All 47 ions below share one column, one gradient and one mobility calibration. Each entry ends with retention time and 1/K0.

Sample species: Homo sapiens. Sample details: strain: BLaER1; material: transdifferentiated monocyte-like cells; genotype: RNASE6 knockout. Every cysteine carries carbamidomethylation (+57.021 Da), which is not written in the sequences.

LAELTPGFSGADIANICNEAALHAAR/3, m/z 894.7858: 77.2 min, 1/K0 0.971
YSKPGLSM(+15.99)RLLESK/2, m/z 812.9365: 39.3 min, 1/K0 1.085
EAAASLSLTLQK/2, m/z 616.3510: 47.1 min, 1/K0 0.927
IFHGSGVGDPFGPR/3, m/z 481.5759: 41.6 min, 1/K0 0.792
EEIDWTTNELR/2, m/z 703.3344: 55.5 min, 1/K0 0.978
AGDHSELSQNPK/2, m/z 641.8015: 6.0 min, 1/K0 0.912
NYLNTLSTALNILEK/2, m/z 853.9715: 89.9 min, 1/K0 1.111
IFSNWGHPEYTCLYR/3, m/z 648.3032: 63.3 min, 1/K0 0.880
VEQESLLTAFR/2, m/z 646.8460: 65.1 min, 1/K0 0.937
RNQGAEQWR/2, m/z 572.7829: 6.7 min, 1/K0 0.852
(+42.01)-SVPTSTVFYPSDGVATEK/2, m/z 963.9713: 55.6 min, 1/K0 1.138
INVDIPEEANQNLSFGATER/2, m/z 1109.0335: 70.4 min, 1/K0 1.193
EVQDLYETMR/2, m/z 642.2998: 7.7 min, 1/K0 0.935
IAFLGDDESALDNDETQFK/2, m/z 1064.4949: 74.2 min, 1/K0 1.183
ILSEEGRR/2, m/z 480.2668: 6.3 min, 1/K0 0.838
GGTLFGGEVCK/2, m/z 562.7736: 34.3 min, 1/K0 0.881
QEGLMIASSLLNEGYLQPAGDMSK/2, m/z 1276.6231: 94.8 min, 1/K0 1.383
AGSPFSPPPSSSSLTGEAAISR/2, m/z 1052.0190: 60.2 min, 1/K0 1.160
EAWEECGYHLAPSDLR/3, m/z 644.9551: 57.2 min, 1/K0 0.841
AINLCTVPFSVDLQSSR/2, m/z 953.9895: 80.9 min, 1/K0 1.132
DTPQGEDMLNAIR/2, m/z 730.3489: 58.6 min, 1/K0 0.974
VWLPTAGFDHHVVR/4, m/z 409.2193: 53.4 min, 1/K0 0.741
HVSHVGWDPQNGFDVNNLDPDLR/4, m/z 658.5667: 70.2 min, 1/K0 0.932
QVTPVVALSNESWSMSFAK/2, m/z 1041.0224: 82.4 min, 1/K0 1.207
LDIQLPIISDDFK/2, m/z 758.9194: 87.6 min, 1/K0 1.007
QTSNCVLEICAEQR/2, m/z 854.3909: 41.4 min, 1/K0 1.036
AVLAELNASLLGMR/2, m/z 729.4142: 82.1 min, 1/K0 1.013
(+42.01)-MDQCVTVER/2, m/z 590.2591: 38.7 min, 1/K0 0.895
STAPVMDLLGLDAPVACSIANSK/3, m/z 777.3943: 88.3 min, 1/K0 0.922
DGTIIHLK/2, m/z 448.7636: 24.3 min, 1/K0 0.814
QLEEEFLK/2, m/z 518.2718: 43.4 min, 1/K0 0.865
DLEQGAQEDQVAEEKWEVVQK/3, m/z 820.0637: 54.2 min, 1/K0 0.957
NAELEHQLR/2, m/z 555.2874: 10.1 min, 1/K0 0.879
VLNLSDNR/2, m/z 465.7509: 16.6 min, 1/K0 0.799
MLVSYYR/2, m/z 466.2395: 33.7 min, 1/K0 0.814
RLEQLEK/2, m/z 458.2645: 7.3 min, 1/K0 0.792
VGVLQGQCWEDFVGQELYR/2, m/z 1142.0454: 86.2 min, 1/K0 1.226
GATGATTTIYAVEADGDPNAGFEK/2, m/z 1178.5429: 61.8 min, 1/K0 1.260
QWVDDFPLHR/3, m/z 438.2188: 58.2 min, 1/K0 0.751
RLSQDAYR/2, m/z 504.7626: 6.8 min, 1/K0 0.850
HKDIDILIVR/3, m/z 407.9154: 37.1 min, 1/K0 0.778
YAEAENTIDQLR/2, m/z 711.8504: 39.7 min, 1/K0 0.980
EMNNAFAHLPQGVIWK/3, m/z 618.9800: 72.3 min, 1/K0 0.859
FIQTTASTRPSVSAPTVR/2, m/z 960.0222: 35.9 min, 1/K0 1.213
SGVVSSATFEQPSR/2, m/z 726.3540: 32.7 min, 1/K0 0.971
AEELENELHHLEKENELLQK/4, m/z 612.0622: 64.1 min, 1/K0 0.844
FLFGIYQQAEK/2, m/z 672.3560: 70.2 min, 1/K0 0.971